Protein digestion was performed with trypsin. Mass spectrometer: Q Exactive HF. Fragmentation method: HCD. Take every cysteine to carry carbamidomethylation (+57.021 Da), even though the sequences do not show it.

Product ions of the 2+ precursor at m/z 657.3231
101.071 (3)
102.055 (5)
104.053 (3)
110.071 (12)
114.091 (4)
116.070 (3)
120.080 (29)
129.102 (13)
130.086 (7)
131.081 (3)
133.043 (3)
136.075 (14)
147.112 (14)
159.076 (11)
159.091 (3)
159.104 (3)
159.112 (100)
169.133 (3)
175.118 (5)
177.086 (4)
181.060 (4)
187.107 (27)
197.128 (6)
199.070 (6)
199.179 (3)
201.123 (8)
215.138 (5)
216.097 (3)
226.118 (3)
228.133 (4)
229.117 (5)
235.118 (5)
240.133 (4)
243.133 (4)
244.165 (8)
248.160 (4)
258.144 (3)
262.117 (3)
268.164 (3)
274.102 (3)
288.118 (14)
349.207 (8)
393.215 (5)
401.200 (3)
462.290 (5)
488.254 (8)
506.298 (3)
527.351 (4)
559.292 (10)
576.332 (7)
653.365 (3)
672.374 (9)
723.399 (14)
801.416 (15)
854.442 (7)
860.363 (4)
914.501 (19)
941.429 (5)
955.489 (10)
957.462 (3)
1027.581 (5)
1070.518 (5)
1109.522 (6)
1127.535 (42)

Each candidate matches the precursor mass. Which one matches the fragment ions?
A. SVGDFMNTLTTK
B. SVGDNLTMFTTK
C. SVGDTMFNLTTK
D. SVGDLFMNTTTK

Chosen: C (SVGDTMFNLTTK). Matched b and y fragment ions: 8 for A, 7 for B, 11 for C and 7 for D.

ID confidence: confident, 99%
Identified fragments:
104.053 Imm-M
120.080 Imm-F
129.102 y1-H2O+
130.086 y1-NH3+
147.112 y1+
159.112 a2+
187.107 b2+
197.128 internal LT-H2O
215.138 internal LT
226.118 b3-H2O+
228.133 internal NL
248.160 y2+
262.117 internal FN
274.102 internal GDT
349.207 y3+
462.290 y4+
576.332 y5+
723.399 y6+
854.442 y7+
955.489 y8+
1070.518 y9+
1109.522 y10-H2O+
1127.535 y10+